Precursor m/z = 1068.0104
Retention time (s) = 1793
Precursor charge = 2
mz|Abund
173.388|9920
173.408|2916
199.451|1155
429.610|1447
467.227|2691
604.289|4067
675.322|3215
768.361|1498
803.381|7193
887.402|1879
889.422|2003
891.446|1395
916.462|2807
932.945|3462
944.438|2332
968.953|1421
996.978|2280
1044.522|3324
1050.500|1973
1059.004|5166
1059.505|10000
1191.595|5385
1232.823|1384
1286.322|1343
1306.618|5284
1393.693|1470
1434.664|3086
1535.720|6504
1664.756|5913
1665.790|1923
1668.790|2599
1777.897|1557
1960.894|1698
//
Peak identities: y3 = 467.227; y4 = 604.289; y5 = 675.322; y13(2+) = 768.361; y7 = 803.381; y15(2+) = 889.422; y8 = 916.462; y16(2+) = 932.945; b10 = 944.438; y18(2+) = 996.978; y9 = 1044.522; prec-18(2+) = 1059.004; prec-17(2+) = 1059.505; y10 = 1191.595; y11 = 1306.618; y12 = 1434.664; y13 = 1535.720; y14 = 1664.756; b17 = 1668.790; b19 = 1960.894
Likeliest peptide: AAGASLETQDFQLGAAHYER
Estimated probability: 0.99
Theoretical neutral mass: 2134.0079 Da; Error: -0.8 ppm; Protein: 3-isopropylmalate dehydrogenase (leuB, A0A0D8FWL2); Precursor neutral mass: 2134.006 Da; Residues the ladder does not order: G3-A4, G14-A15, Y18-E19

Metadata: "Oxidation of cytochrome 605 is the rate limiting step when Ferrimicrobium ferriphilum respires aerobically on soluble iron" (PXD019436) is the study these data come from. Sampled organism(s): Ferrimicrobium acidiphilum DSM 19497. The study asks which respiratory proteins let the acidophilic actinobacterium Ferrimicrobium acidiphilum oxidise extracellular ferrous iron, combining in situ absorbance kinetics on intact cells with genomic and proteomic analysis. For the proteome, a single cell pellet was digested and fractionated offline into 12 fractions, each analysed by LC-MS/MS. Experimental condition: run type: fraction series; strain: DSM 19497; material: cells; fraction: basic reverse phase fraction 07. Digestion: trypsin. Measured on Orbitrap Fusion (HCD).